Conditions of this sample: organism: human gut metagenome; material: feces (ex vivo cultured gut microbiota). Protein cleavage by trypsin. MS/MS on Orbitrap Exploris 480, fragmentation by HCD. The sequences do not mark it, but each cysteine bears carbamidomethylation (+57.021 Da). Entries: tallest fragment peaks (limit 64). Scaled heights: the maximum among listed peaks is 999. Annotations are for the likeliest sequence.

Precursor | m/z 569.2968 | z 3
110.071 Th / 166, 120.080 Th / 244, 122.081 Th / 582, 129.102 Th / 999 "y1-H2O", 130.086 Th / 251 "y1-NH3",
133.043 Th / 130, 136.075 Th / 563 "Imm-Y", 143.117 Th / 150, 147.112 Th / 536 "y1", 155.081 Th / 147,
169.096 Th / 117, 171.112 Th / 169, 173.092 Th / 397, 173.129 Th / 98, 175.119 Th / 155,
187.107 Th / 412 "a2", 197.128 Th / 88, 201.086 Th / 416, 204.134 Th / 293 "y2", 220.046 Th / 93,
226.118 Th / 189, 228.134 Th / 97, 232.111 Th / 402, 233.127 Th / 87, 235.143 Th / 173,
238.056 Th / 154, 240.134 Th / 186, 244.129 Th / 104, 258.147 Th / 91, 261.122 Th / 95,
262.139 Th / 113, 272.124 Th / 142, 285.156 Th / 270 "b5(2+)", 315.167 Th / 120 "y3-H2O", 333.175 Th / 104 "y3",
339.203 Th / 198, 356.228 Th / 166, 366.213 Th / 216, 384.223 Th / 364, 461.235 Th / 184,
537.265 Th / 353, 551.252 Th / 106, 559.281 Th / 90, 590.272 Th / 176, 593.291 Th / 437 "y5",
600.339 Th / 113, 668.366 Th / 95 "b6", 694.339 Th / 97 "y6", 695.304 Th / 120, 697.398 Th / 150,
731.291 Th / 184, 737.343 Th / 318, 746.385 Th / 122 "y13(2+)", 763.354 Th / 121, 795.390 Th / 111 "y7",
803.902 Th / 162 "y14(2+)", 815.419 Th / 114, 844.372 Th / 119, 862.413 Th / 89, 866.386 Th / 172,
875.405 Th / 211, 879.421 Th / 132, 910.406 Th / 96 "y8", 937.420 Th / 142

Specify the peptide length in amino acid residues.
Its length is 15 residues.

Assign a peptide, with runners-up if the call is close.
VDTRPVKDTTPYEGK
Reliability: secure, 99%